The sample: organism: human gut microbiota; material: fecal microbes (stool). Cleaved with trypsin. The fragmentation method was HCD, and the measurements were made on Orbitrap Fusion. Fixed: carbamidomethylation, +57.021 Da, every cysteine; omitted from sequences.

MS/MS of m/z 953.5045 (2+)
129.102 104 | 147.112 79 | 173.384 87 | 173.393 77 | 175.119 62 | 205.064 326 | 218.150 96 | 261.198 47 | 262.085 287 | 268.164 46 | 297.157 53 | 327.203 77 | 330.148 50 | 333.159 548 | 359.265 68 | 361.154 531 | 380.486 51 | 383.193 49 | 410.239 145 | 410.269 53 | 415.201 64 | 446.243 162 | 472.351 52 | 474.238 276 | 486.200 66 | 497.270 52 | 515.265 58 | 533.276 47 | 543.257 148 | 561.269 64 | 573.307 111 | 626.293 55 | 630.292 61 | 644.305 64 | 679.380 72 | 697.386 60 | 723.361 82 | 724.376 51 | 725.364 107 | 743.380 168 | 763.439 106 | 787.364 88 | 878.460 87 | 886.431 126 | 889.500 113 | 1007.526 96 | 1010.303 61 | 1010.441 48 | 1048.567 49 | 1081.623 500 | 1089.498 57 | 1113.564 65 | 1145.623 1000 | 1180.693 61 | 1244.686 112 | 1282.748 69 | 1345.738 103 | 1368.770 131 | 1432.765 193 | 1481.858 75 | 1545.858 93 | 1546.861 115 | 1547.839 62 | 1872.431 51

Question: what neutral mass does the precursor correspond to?
It is 1904.994 Da, since (m/z − 1.00728) × 2 gives that value.

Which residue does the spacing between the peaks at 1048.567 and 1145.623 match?
The observed gap, 97.056, agrees with the residue mass of proline (P), 97.053.

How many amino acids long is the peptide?
Number of residues: 19.

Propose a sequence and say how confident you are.
M[+15.9949]GGVLSTVPAVDM[+15.9949]GSIVIK
Chance of being right: 0.99

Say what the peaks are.
y1-H2O = 129.102; y1 = 147.112; b2 = 205.064; b3 = 262.085; int VPA = 268.164; b4-CH4SO = 297.157; int GGVL = 327.203; a4 = 333.159; y3 = 359.265; b4 = 361.154; int PAVD = 383.193; b5-CH4SO = 410.239; a5 = 446.243; y4 = 472.351; b5 = 474.238; b6-CH4SO = 497.270; a6 = 533.276; b6-H2O = 543.257; b6 = 561.269; b7-H2O = 644.305; b8-CH4SO = 697.386; b8-H2O = 743.380; y7 = 763.439; y8 = 878.460; y10 = 1048.567; y11-CH4SO = 1081.623; y11 = 1145.623; y12-CH4SO = 1180.693; y12 = 1244.686; y13 = 1345.738; y14-CH4SO = 1368.770; y14 = 1432.765; y15-CH4SO = 1481.858; y15 = 1545.858; y15 isotope = 1546.861